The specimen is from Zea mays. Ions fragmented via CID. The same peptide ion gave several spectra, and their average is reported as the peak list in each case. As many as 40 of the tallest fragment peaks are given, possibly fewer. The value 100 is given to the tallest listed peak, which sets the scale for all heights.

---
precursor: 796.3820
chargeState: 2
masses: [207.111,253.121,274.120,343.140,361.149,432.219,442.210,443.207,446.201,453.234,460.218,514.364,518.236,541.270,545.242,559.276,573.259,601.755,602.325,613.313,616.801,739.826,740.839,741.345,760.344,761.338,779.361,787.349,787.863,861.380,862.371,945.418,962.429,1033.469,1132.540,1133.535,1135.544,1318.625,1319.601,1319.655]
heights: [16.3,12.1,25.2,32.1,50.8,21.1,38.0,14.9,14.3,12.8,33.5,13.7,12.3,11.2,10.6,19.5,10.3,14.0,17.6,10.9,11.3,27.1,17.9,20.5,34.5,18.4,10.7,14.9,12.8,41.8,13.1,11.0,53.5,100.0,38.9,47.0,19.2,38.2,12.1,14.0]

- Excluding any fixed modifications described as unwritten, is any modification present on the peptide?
  Yes, report carbamidomethylation on C2.

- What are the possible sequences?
  1) LC(+57.02)SVVATTSTEHMR	firm

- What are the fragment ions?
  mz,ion
443.21,y3
760.34,y6
861.38,y7
962.43,y8
1033.47,y9
1132.54,y10
1318.63,y12
739.83,y13²⁺
274.12,b2
361.15,b3
460.22,b4
559.28,b5
945.42,y8-NH3
343.14,b3-H2O
442.21,b4-H2O
541.27,b5-H2O
432.22,a4
787.35,precursor-H2O²⁺
787.86,precursor-NH3²⁺
446.20,int. C(+57.02)SVV
761.34,y6+i
862.37,y7+i
1133.54,y10+i

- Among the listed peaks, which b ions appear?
  b2, b3, b4 and b5.

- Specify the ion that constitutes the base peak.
  m/z 1033.469 is labelled y9, which refers to the last 9 residues (ATTSTEHMR), charge 1+.

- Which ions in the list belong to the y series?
  y3, y6, y7, y8, y9, y10, y12 and y13.

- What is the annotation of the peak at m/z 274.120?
  m/z 274.120 is labelled b2, which refers to the first 2 residues (LC), charge 1+.